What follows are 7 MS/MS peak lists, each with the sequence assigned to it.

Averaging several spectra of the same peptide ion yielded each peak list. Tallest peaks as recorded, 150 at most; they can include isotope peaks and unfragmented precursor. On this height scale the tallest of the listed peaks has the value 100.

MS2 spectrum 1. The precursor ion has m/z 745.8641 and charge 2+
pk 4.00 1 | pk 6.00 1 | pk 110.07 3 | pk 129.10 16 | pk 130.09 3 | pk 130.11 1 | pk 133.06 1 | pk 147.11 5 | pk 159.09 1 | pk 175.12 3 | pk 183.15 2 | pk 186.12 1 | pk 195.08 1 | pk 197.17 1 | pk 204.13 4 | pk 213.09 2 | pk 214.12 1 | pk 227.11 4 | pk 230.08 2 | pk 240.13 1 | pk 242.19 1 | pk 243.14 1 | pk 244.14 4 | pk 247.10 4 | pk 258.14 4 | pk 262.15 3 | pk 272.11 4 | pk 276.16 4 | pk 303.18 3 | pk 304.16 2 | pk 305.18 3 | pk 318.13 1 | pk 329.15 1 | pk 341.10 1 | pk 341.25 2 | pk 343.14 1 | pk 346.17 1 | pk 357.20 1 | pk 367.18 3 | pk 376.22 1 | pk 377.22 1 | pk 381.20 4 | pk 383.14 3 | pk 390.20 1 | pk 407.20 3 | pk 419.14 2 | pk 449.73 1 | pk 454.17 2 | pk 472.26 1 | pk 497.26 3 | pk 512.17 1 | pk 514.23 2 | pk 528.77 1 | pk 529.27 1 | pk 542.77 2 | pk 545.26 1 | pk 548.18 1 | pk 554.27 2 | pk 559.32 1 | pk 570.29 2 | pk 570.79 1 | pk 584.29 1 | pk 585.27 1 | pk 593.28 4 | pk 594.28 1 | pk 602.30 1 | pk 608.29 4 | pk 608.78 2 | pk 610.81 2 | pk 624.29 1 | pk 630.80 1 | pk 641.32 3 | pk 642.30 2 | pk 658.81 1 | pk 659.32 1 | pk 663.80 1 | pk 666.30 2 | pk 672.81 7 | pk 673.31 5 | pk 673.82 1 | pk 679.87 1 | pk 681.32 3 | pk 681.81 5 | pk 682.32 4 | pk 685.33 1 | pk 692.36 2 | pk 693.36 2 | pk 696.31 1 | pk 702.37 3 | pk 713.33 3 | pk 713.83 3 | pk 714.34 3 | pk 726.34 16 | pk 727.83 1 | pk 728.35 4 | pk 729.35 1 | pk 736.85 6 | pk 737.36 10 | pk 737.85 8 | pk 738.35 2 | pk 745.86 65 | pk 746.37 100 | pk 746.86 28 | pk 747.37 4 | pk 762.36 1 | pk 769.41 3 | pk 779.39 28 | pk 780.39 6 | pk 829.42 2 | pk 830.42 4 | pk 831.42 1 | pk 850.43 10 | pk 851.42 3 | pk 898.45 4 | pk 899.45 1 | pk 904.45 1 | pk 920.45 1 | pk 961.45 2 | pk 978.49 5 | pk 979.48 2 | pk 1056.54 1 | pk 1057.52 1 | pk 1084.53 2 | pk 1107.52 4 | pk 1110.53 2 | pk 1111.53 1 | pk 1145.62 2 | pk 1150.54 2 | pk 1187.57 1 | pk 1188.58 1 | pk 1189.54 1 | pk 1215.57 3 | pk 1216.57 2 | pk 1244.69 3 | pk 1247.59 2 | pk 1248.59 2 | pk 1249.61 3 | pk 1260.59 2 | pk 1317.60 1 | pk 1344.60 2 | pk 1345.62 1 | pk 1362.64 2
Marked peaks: y1 147.11, y2 276.16, y3 407.20, y4 593.28, y6 850.43, y8 1110.53, y9 1247.59, y9++ 624.29, b2 244.14, b3 381.20, b5 641.32, b6 769.41, b7 898.45, b7++ 449.73, b8 1084.53, b8++ 542.77, b9 1215.57, b9++ 608.29, b10 1344.60, b10++ 672.81, y1-H2O 129.10, y1-NH3 130.09, y2-H2O 258.14, b2-NH3 227.11, b10-H2O++ 663.80, a8 1056.54, a9 1187.57, precursor-H2O++ 736.85, precursor-NH3++ 737.36, precursor++ 745.86, Imm-H 110.07, Imm-W 159.09, y1-H2O M+1 130.11, y4 M+1 594.28, b9++ M+1 608.78, b10++ M+1 673.31, b10++ M+2 673.82, precursor-NH3++ M+1 737.85, precursor-NH3++ M+2 738.35, precursor++ M+1 746.37, precursor++ M+2 746.86, precursor++ M+3 747.37, y6 M+1 851.42, b7 M+1 899.45, a8 M+1 1057.52, y8 M+1 1111.53, a9 M+1 1188.58, b9 M+1 1216.57, y9 M+1 1248.59, b10 M+1 1345.62
Top candidate: SRHPYKEWMEK, near certain, 99%
Taxon: Escherichia coli | Stretches of unproven order: S1-R2, P4-Y5

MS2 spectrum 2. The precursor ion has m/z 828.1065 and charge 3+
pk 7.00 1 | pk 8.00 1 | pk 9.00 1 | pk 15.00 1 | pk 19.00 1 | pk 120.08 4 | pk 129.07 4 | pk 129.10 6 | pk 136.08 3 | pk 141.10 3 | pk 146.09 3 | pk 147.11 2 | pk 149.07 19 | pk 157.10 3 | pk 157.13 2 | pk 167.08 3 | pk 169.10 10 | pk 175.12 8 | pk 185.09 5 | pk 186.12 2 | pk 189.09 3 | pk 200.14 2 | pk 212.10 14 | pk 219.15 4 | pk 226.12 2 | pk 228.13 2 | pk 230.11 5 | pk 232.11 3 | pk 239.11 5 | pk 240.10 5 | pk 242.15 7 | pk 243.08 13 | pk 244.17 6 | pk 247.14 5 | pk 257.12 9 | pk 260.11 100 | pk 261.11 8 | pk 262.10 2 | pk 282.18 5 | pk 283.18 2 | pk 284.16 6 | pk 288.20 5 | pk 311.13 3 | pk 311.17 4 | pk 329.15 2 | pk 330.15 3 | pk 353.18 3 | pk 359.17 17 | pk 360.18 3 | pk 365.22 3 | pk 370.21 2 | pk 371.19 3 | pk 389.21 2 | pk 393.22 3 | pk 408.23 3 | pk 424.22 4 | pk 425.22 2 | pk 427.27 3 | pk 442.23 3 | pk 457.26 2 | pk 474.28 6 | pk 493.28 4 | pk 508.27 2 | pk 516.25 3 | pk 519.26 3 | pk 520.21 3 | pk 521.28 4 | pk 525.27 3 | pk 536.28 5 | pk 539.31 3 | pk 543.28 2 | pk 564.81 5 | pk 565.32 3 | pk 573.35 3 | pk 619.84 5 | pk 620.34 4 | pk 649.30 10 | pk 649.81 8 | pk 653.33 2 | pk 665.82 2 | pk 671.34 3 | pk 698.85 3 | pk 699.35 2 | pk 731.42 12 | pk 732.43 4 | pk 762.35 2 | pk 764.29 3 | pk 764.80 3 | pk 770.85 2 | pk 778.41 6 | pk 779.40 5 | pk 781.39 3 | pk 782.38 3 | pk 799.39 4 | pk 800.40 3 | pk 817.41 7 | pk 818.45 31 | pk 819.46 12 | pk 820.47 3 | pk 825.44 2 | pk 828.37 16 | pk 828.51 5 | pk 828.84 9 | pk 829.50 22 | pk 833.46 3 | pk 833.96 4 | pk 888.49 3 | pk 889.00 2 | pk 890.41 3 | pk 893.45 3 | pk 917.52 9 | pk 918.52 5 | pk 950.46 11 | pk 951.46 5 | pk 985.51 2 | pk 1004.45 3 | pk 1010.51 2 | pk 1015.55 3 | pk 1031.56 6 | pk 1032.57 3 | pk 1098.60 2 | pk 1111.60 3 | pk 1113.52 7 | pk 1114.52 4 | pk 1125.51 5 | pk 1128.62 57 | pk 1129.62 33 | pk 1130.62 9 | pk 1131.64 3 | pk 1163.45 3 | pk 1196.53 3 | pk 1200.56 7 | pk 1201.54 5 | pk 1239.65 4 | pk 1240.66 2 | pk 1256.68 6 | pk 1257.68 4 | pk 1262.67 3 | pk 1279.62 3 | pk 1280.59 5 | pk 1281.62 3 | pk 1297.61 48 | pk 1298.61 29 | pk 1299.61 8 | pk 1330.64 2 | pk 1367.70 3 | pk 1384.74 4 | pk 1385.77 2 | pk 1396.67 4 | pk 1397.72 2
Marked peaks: y1 175.12, y2 288.20, y3 474.28, y4 573.35, y6 731.42, y7 818.45, y8 917.52, y9 1031.56, y10 1128.62, y10++ 564.81, y11 1256.68, y12 1384.74, y15++ 833.46, b2 189.09, b8 817.41, y3-NH3 457.26, y11-NH3 1239.65, y11-H2O++ 619.84, y12-NH3 1367.70, y16-H2O++ 888.49, b3-H2O 284.16, b4-H2O 371.19, b5-H2O 442.23, b6-H2O 543.28, b7-H2O 671.34, b8-H2O 799.39, internal PAI 282.18, internal PNV 311.17, internal IQQ 370.21, internal QQPA 425.22, internal PAI M+1 283.18, y10++ M+1 565.32, y11-H2O++ M+1 620.34, y6 M+1 732.43, b8-H2O M+1 800.40, y7 M+1 819.46, y7 M+2 820.47, y15++ M+1 833.96, y16-H2O++ M+1 889.00, y8 M+1 918.52, y9 M+1 1032.57, y10 M+1 1129.62, y10 M+2 1130.62, y11-NH3 M+1 1240.66, y11 M+1 1257.68
Top candidate: TSISATQQPAIQQPNVSGTVWIR, near certain, 99%
Taxon: Escherichia coli | Stretches of unproven order: T1-S2, I3-Q8, P9-I11, G18-T19

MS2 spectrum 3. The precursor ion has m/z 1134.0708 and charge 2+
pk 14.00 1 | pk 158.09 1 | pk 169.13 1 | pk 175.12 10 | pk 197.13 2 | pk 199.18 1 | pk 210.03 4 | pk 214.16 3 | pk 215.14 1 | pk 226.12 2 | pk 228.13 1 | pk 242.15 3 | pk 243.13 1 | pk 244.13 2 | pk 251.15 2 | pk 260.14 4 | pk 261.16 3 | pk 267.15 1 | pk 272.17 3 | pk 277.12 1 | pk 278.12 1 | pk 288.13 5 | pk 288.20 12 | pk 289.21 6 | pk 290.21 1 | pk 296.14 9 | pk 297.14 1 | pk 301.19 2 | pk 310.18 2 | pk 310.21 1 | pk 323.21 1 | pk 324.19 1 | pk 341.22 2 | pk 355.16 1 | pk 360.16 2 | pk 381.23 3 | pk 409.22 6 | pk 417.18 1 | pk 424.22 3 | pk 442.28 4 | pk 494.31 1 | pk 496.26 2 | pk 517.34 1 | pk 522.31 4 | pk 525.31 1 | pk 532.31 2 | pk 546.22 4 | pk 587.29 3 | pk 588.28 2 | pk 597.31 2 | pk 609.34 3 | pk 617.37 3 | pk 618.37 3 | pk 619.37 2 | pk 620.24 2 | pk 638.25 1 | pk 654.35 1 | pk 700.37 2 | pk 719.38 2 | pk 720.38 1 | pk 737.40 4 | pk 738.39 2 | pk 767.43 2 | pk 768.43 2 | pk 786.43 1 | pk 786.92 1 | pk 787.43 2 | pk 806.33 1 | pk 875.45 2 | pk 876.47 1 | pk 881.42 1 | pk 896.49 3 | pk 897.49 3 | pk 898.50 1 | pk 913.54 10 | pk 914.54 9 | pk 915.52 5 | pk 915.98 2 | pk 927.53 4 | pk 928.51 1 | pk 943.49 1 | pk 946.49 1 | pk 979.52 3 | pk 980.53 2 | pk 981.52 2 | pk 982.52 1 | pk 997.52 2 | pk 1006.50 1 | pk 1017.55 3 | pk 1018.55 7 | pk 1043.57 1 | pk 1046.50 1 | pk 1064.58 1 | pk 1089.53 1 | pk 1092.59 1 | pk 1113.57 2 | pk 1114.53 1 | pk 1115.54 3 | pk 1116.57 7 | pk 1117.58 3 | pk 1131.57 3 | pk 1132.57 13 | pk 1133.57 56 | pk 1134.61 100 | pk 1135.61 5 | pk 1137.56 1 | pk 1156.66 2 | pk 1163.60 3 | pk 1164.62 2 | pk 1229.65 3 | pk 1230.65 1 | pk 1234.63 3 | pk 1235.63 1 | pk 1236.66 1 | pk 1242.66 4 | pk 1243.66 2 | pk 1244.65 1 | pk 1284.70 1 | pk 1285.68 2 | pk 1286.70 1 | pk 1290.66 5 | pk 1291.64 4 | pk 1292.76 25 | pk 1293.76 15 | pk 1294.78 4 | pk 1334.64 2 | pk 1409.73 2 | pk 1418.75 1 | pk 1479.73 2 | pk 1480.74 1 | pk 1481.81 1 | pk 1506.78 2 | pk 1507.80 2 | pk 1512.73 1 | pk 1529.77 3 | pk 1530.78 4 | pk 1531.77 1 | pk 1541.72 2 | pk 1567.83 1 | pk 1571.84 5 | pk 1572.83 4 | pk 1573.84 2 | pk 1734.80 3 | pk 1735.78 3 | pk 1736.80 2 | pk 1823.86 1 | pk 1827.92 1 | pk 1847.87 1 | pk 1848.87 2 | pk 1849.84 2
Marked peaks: y2 261.16, y3 424.22, y4 587.29, y5 700.37, y7 896.49, y8 997.52, y13 1530.78, b3 296.14, b4 409.22, b5 522.31, b6 609.34, b7 737.40, y2-NH3 244.13, y8-H2O 979.52, y13-H2O 1512.73, y18-NH3++ 1046.50, b3-H2O 278.12, b7-H2O 719.38, a4 381.23, a5 494.31, b3 M+1 297.14, y4 M+1 588.28, b7-H2O M+1 720.38, b7 M+1 738.39, y7 M+1 897.49, y7 M+2 898.50, y8-H2O M+1 980.53, y8-H2O M+2 981.52, y8-H2O M+3 982.52, y13 M+1 1531.77
Top candidate: TGHLLSQPFN[+0.9840]SSTPVLYYNK, near certain, 99%
Taxon: Escherichia coli | Stretches of unproven order: T1-H3, P8-S12, P14-V15, N19-K20

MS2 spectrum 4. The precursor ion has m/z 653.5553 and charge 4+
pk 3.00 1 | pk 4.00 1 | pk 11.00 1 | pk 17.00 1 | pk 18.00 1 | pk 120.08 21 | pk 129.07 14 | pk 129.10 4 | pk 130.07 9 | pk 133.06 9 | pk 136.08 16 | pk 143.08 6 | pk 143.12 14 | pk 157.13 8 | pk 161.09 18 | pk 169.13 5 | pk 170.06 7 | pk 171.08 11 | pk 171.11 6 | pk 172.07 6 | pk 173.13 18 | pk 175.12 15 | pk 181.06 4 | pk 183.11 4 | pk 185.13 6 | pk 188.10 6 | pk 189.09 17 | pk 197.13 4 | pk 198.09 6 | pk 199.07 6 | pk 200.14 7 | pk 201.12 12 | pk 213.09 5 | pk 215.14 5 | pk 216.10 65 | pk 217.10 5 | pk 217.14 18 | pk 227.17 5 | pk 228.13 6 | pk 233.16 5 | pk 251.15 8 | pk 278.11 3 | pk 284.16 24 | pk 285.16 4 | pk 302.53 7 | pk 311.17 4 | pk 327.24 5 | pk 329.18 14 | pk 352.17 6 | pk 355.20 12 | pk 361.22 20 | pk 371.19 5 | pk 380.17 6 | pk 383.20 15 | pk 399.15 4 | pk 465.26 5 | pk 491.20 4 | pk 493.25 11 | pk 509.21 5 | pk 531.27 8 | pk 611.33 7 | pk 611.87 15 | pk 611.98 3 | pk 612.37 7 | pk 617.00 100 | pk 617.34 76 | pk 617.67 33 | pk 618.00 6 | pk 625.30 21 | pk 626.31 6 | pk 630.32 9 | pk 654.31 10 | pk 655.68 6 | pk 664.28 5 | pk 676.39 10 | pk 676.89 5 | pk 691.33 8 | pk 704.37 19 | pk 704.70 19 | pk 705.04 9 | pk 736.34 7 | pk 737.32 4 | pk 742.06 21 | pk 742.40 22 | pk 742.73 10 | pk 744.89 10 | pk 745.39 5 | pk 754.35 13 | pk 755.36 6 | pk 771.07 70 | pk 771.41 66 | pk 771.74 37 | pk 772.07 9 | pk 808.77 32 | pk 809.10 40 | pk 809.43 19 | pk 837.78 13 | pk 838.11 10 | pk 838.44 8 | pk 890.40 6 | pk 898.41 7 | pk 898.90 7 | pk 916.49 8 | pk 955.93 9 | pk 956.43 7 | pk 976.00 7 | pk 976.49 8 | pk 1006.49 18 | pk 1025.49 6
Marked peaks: y1 133.06, y3 383.20, y6 625.30, y7 754.35, y10 1025.49, y16++ 898.41, y17++ 955.93, b2 216.10, b3 329.18, y2-H2O 228.13, y4-H2O 493.25, y7-H2O 736.34, y7-NH3 737.32, b2-H2O 198.09, b2-NH3 199.07, b3-H2O 311.17, a2 188.10, internal GGQH 380.17, Imm-F 120.08, Imm-Y 136.08, b2 M+1 217.10, y6 M+1 626.31, y7 M+1 755.36, y16++ M+1 898.90, y17++ M+1 956.43
Top candidate: TNLAGLMDGYFHHEASIEGGQHLN, very likely, 90%
Taxon: Escherichia coli | Stretches of unproven order: T1-N2, A4-M7, G9-E14, A15-I17, G19-Q21, H22-L23

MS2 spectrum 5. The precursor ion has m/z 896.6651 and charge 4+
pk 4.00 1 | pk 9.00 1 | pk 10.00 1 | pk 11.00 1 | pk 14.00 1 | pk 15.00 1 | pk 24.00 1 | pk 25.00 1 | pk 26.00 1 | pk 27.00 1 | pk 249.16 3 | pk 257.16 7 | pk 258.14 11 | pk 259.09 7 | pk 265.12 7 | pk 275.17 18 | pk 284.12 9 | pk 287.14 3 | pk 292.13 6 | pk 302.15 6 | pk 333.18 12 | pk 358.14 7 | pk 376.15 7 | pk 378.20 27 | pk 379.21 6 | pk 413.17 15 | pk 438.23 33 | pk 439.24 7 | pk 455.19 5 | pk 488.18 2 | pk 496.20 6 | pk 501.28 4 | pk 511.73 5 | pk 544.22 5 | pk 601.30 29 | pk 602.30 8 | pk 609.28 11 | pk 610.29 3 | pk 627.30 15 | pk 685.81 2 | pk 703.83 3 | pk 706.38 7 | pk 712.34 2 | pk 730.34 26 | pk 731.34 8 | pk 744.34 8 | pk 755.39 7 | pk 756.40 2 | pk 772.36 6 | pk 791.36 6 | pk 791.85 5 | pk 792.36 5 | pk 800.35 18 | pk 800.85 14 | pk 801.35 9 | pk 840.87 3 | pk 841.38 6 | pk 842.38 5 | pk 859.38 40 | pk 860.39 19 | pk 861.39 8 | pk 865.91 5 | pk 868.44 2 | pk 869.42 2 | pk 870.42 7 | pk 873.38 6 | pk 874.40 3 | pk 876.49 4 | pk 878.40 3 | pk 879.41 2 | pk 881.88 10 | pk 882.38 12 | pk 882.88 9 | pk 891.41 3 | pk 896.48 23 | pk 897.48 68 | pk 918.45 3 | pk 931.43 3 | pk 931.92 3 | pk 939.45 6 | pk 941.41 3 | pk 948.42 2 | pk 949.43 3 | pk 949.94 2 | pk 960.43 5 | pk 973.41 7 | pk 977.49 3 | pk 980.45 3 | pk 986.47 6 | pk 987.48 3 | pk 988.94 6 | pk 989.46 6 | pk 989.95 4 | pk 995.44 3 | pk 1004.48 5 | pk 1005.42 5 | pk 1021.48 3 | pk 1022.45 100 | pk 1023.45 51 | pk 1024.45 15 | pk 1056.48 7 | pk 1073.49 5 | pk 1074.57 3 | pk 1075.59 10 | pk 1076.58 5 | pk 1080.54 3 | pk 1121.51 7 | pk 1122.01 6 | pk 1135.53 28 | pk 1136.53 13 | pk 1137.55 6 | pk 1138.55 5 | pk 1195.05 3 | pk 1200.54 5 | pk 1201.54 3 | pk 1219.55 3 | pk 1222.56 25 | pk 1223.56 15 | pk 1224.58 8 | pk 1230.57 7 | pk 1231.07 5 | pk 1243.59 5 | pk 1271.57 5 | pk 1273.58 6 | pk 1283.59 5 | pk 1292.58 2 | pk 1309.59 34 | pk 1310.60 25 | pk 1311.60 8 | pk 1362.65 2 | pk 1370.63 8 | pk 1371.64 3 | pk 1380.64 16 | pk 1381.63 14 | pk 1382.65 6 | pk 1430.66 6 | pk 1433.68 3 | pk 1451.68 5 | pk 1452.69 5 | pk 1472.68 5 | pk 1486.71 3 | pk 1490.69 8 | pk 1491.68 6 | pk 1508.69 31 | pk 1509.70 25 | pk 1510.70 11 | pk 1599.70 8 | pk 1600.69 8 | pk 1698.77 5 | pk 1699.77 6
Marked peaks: y2 275.17, y3 438.23, y4 601.30, y5 730.34, y6 859.38, y7 1022.45, y7++ 511.73, y8 1135.53, y9 1222.56, y10 1309.59, y11 1380.64, y12 1451.68, y13 1508.69, b3 378.20, b8 891.41, b13 1433.68, b15++ 874.40, b16++ 931.43, b17++ 988.94, y2-H2O 257.16, y2-NH3 258.14, y5-H2O 712.34, y6-H2O 841.38, y7-NH3 1005.42, y13-H2O 1490.69, b7-H2O 772.36, b9-H2O 986.47, internal EE 259.09, internal PDA 284.12, internal GAAS 287.14, internal YQ 292.13, internal QND 358.14, internal YPD 376.15, internal PDAE 413.17, internal YYQ 455.19, internal N[+0.9840]GEW 488.18, internal WQND 544.22, internal PDAETI 627.30, b3 M+1 379.21, y3 M+1 439.24, y4 M+1 602.30, y5 M+1 731.34, y6-H2O M+1 842.38, y6 M+1 860.39, y6 M+2 861.39, b16++ M+1 931.92, b9-H2O M+1 987.48, b17++ M+1 989.46, b17++ M+2 989.95, y7 M+1 1023.45, y7 M+2 1024.45, y8 M+1 1136.53, y8 M+2 1137.55, y8 M+3 1138.55, y9 M+1 1223.56, y9 M+2 1224.58, y10 M+1 1310.60, y10 M+2 1311.60, y11 M+1 1381.63, y11 M+2 1382.65, y12 M+1 1452.69, y13-H2O M+1 1491.68, y13 M+1 1509.70, y13 M+2 1510.70
Top candidate: TLYPDAETIKN[+0.9840]GEWQNDVGAASSIYEEYYQK, near certain, 98%
Taxon: Escherichia coli | Stretches of unproven order: T1-Y3, P4-T8, I9-E13, W14-Q15, Q30-K31

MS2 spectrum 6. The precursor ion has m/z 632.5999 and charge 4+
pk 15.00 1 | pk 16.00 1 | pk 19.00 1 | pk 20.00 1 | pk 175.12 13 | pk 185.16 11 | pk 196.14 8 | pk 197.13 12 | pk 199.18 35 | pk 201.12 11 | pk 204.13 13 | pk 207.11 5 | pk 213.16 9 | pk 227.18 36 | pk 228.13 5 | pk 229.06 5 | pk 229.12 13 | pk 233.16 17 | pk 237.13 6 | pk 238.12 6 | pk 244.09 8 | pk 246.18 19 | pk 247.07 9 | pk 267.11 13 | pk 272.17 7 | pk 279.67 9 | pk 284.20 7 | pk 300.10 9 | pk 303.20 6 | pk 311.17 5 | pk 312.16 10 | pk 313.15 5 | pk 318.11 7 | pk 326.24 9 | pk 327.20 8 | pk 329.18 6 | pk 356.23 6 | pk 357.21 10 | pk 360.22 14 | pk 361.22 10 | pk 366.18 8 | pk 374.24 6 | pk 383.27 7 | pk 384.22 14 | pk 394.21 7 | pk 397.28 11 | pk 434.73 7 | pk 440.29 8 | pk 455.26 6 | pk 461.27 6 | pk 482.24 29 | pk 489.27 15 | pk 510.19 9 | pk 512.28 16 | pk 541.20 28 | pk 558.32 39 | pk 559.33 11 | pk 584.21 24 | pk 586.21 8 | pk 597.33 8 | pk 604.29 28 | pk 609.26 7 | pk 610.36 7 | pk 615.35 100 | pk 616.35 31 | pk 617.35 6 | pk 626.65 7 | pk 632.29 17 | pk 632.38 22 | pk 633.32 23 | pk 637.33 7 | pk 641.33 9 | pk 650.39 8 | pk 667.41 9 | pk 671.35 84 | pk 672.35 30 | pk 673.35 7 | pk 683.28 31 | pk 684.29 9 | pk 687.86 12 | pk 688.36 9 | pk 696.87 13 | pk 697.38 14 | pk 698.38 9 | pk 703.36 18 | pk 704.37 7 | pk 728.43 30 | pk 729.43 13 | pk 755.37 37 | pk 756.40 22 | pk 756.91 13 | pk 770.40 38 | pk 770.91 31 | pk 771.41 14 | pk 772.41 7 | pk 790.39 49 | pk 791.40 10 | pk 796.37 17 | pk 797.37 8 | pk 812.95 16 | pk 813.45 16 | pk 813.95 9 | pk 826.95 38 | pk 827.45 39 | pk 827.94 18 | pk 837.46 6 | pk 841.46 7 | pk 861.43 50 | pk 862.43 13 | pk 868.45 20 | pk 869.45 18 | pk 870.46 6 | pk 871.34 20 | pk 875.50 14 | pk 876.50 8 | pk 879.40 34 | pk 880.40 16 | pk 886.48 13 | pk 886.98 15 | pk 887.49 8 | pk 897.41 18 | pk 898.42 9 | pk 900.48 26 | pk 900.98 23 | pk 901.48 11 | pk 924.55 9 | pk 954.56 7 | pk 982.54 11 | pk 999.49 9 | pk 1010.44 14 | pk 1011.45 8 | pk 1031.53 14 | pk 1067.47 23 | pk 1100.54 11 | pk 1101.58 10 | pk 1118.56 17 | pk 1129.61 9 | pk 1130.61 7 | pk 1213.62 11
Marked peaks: y2 204.13, y3 303.20, y4 360.22, y5 461.27, y6 558.32, y6++ 279.67, y7 615.35, y8 728.43, y9 875.50, b7 671.35, b14++ 696.87, b15++ 770.40, b16++ 826.95, b17++ 900.48, y7-H2O 597.33, b11-NH3 1118.56, b14-H2O++ 687.86, internal GPTG 313.15, internal LFL 374.24, y6 M+1 559.33, y7 M+1 616.35, y7 M+2 617.35, b7 M+1 672.35, b7 M+2 673.35, b14-H2O++ M+1 688.36, b14++ M+1 697.38, y8 M+1 729.43, b15++ M+1 770.91, b15++ M+2 771.41, b16++ M+1 827.45, b16++ M+2 827.94, y9 M+1 876.50, b17++ M+1 900.98, b17++ M+2 901.48
Top candidate: SRAGLADPNRPIGSFLFLGPTGVGK, very likely, 90%
Taxon: Escherichia coli | Stretches of unproven order: S1-D7, P8-S14, G24-K25

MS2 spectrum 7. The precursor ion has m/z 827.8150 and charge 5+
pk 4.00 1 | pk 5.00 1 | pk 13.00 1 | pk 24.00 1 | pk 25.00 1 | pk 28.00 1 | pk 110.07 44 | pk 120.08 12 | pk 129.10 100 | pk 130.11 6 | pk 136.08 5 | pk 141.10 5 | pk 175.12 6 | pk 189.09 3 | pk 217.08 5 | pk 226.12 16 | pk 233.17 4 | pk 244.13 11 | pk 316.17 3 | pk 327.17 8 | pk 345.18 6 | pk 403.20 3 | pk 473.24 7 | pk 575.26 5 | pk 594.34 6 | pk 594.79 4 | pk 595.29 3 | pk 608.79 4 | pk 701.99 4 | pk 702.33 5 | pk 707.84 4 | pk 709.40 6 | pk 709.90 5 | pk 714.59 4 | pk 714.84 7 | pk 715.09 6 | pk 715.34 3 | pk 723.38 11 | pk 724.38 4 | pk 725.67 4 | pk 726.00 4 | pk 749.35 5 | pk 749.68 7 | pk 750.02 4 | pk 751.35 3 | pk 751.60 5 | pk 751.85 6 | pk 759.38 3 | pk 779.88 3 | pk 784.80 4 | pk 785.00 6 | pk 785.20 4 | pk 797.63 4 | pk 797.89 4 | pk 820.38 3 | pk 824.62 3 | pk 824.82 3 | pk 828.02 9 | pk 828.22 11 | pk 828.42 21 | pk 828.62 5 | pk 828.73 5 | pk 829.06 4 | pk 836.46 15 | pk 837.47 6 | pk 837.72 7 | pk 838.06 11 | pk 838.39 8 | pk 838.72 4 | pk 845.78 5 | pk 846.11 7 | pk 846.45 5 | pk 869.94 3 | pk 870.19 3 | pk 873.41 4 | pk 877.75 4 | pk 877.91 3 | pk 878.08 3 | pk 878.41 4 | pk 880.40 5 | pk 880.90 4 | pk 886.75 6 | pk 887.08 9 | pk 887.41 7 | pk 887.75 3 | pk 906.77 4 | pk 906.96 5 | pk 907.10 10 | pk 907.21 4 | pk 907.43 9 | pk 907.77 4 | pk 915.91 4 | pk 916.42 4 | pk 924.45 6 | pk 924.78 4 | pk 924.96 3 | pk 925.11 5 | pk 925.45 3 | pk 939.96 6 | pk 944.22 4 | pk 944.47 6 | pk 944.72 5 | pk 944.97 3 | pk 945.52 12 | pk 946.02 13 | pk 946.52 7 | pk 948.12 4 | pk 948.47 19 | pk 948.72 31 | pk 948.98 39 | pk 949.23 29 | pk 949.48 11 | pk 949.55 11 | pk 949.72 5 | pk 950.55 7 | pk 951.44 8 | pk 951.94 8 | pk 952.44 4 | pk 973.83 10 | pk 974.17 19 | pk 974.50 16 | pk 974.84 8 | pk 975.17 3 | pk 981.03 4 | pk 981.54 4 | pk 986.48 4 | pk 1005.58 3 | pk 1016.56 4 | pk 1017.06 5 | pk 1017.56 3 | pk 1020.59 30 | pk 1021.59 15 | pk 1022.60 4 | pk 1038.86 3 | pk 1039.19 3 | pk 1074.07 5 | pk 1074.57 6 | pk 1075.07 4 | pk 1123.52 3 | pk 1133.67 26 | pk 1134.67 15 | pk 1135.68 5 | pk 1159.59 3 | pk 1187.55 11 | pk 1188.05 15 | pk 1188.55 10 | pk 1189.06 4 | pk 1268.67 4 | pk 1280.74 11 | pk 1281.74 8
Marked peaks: y4 594.34, y5 723.38, y6 836.46, y8 1020.59, y9 1133.67, y10 1280.74, y11++ 709.40, y15++ 945.52, y16++ 981.03, y17++ 1016.56, y18++ 1074.07, y22+++ 845.78, y26+++ 973.83, b2 217.08, b3 345.18, b11++ 608.79, b17++ 877.91, b20+++ 701.99, b21+++ 725.67, b22++ 1123.52, b22+++ 749.35, b26+++ 906.77, y1-H2O 129.10, b3-H2O 327.17, a2 189.09, internal PAF 316.17, internal PAFS 403.20, internal PLFD 473.24, internal PGPHDA 575.26, Imm-H 110.07, Imm-F 120.08, Imm-Y 136.08, y1-H2O M+1 130.11, b20+++ M+1 702.33, y11++ M+1 709.90, y5 M+1 724.38, b21+++ M+1 726.00, b22+++ M+1 749.68, b22+++ M+2 750.02, y6 M+1 837.47, y22+++ M+1 846.11, y22+++ M+2 846.45, b17++ M+1 878.41, b26+++ M+1 907.10, b26+++ M+2 907.43, b26+++ M+3 907.77, y15++ M+1 946.02, y15++ M+2 946.52, y26+++ M+1 974.17, y26+++ M+2 974.50, y26+++ M+3 974.84, y16++ M+1 981.54, y17++ M+1 1017.06, y17++ M+2 1017.56, y8 M+1 1021.59, y8 M+2 1022.60, y18++ M+1 1074.57, y18++ M+2 1075.07, y9 M+1 1134.67, y9 M+2 1135.68, y10 M+1 1281.74
Top candidate: TDKPAFSFQGHPEASPGPHDAAPLFDHFIALIEQYRK, very likely, 90%
Stretches of unproven order: T1-D2, P4-H11, P12-S15, P16-G17, P18-H19, P23-D26, A30-L31, Q34-K37

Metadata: This sample is of Escherichia coli origin. Fragmentation | HCD.